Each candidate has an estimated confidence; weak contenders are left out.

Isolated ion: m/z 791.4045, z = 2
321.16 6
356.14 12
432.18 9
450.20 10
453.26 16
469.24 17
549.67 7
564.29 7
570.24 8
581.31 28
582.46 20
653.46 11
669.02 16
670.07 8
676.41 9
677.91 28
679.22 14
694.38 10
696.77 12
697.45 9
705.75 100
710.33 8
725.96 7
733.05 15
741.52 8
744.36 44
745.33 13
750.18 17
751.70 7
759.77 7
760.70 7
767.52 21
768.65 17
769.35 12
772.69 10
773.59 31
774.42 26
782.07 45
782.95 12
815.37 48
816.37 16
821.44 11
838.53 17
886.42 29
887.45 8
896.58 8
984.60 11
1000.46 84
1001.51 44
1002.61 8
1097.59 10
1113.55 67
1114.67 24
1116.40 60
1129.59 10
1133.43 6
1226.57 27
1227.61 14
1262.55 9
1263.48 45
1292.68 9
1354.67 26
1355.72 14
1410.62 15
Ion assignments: 356.14 = b3, 453.26 = y3, 469.24 = b4, 581.31 = y4, 677.91 = y11(2+), 744.36 = y5, 745.33 = y5 13C, 767.52 = b7, 782.07 = prec-H2O(2+), 815.37 = y6, 816.37 = y6 13C, 821.44 = b8-NH3, 838.53 = b8, 886.42 = y7, 887.45 = y7 13C, 984.60 = b9-NH3, 1000.46 = y8, 1113.55 = y9, 1114.67 = y9 13C, 1129.59 = b10, 1226.57 = y10, 1227.61 = y10 13C, 1292.68 = b11, 1354.67 = y11, 1355.72 = y11 13C
Possible peptides:
- VQQIINAAYQYDR 0.99
Modifications: none
Precursor error: -0.2 ppm
Backbone bonds with an ion: 10 of 12
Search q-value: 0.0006
Organism: Butyrivibrio fibrisolvens
Observed mass: 1580.794 Da
Residues the ladder does not order: V1-Q2, D12-R13

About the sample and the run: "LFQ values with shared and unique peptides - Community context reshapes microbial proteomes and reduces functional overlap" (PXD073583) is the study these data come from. Cell pellets sonicated, proteins separated by SDS-PAGE with in-gel digestion, or S-Trap plus basic pH reversed-phase fractionation for pairwise pellets; supernatants enriched with StrataClean beads then gel. C18 nanoLC, CID data-dependent MS/MS on LTQ Orbitrap, Velos Pro or Elite. The sample: medium: YCFA medium. The sample was digested using trypsin. Fragmentation type: CID. The fragment scans are low resolution (about ±0.5 m/z).